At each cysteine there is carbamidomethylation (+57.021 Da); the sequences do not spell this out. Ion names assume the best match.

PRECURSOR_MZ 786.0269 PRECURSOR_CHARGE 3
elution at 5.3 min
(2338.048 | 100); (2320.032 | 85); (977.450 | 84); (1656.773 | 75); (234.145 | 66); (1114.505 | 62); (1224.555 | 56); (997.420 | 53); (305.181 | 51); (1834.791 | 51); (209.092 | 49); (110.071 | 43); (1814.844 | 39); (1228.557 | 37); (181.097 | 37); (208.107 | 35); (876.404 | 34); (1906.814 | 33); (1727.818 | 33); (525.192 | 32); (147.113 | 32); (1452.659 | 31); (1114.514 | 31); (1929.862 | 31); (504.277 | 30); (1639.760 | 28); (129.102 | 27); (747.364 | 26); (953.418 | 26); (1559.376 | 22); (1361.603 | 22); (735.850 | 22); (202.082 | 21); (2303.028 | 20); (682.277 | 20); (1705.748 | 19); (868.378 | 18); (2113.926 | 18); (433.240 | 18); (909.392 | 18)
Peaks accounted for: 147.113 = y_1 | 234.145 = y_2 | 305.181 = y_3 | 433.240 = y_4 | 504.277 = y_5 | 747.364 = y_7 | 876.404 = y_8 | 977.450 = y_9 | 1114.514 = y_10 | 1228.557 = y_11 | 735.850 = y_13^2+ | 1656.773 = y_15 | 1727.818 = y_16 | 1814.844 = y_17 | 1929.862 = y_18 | 1114.505 = y_21^2+ | 129.102 = y_1-H2O | 1452.659 = y_13-H2O | 1639.760 = y_15-NH3 | 2113.926 = y_20-NH3 | 208.107 = b_2-H2O | 209.092 = b_2-NH3 | 525.192 = b_5-NH3 | 682.277 = b_7-H2O | 868.378 = b_9-H2O | 997.420 = b_10-H2O | 1224.555 = b_12-H2O | 1361.603 = b_13-H2O | 1705.748 = b_16-H2O | 1834.791 = b_17-H2O | 1906.814 = b_18-NH3 | 953.418 = b_18-H2O^2+ | 202.082 = int SN | 110.071 = imm(H)
First choice: QPSNDSASVELNHTENEAQASK, probability 99%
Error: +0.6 ppm
Precursor neutral mass: 2355.059 Da
Residues whose order the peaks leave open: P2-N4, S8-V9, E10-L11, N16-E17

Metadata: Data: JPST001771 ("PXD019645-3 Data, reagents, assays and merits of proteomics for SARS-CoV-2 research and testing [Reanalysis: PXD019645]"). Conditions of this sample: material: cells. Proteins were cut into peptides with trypsin. Measurements were performed with Orbitrap Fusion Lumos as the instrument.